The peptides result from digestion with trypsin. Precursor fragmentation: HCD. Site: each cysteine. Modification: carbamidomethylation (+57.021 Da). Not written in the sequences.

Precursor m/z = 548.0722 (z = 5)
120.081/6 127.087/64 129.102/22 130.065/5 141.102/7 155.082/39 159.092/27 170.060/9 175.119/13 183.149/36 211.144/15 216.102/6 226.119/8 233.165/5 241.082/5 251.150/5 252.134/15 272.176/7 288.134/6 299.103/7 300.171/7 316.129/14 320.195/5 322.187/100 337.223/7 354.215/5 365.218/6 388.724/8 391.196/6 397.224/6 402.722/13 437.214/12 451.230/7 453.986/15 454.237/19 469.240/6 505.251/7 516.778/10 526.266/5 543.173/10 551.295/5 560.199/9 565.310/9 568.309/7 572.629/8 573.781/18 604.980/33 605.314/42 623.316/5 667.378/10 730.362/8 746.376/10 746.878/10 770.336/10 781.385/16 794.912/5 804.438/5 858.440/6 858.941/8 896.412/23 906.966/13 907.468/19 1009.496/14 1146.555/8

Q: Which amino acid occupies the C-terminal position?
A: Arginine (R).

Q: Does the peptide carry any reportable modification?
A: Nope.

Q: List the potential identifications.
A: GPPLWEEDPGAKDVVHLDSEKDFR, probability 0.99

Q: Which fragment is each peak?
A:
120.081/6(imm F) 127.087/64(a2+) 129.102/22(none) 130.065/5(none) 141.102/7(none) 155.082/39(b2+) 159.092/27(imm W) 170.060/9(none) 175.119/13(y1+) 183.149/36(int(PL-CO)) 211.144/15(int(PL)) 216.102/6(none) 226.119/8(int(PGA)) 233.165/5(none) 241.082/5(none) 251.150/5(int(HL)) 252.134/15(b3+) 272.176/7(int(LW-CO)) 288.134/6(int(WE-CO)) 299.103/7(none) 300.171/7(int(LW)) 316.129/14(int(WE)) 320.195/5(none) 322.187/100(y2+) 337.223/7(a4+) 354.215/5(int(PGAK)) 365.218/6(b4+) 388.724/8(none) 391.196/6(y6++) 397.224/6(int(PLW)) 402.722/13(none) 437.214/12(y3+) 451.230/7(int(DVVH)) 453.986/15(none) 454.237/19(none) 469.240/6(int(PGAKD)) 505.251/7(y8++) 516.778/10(none) 526.266/5(int(PLWE)) 543.173/10(none) 551.295/5(b5+) 560.199/9(int(WEED)) 565.310/9(y4+) 568.309/7(int(PGAKDV)) 572.629/8(y15+++) 573.781/18(y9++) 604.980/33(y16+++) 605.314/42(y16+++ iso1) 623.316/5(y10++) 667.378/10(none) 730.362/8(y12++) 746.376/10(none) 746.878/10(none) 770.336/10(int(PLWEED)) 781.385/16(y6+) 794.912/5(none) 804.438/5(none) 858.440/6(y15++) 858.941/8(y15++ iso1) 896.412/23(y7+) 906.966/13(y16++) 907.468/19(y16++ iso1) 1009.496/14(y8+) 1146.555/8(y9+)